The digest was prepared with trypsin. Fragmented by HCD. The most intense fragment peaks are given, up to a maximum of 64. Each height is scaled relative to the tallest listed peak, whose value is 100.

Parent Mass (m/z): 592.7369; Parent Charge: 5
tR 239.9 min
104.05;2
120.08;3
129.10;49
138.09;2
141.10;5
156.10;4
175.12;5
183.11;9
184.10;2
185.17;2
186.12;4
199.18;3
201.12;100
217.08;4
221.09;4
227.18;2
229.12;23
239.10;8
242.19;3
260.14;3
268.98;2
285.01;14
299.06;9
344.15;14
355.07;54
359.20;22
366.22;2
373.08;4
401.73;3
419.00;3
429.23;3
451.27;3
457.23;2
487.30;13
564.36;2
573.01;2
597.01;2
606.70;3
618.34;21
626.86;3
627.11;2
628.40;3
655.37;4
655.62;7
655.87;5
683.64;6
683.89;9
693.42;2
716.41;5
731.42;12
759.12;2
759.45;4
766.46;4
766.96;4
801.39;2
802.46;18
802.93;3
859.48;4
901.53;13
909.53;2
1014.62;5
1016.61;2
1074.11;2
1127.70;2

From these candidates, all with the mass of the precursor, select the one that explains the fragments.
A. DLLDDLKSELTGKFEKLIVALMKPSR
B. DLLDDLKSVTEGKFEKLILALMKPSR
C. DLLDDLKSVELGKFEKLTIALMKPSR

Choose A, DLLDDLKSELTGKFEKLIVALMKPSR.

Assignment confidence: confident
Peak identities: 201.12 (a2), 229.12 (b2), 359.20 (y3), 618.34 (y5), 802.46 (y7), 344.15 (LDD internal), 487.30 (y4), 901.53 (y8), 731.42 (y6), 1014.62 (y9), 716.41 (y19+++), 175.12 (y1), 759.45 (y20+++ 13C), 217.08 (SE internal), 766.96 (y13++ 13C), 766.46 (y13++), 186.12 (GK internal), 199.18 (LL-CO internal), 451.27 (y8++), 401.73 (y7++), 120.08 (imm(F)), 606.70 (y16+++), 429.23 (a4), 242.19 (LK internal), 628.40 (y11++), 260.14 (MK internal), 1127.70 (y10), 564.36 (y10++), 573.01 (y15+++), 909.53 (y16++), 366.22 (y6++), 457.23 (b4), 227.18 (LL internal), 759.12 (y20+++), 104.05 (imm(M)), 1074.11 (y19++)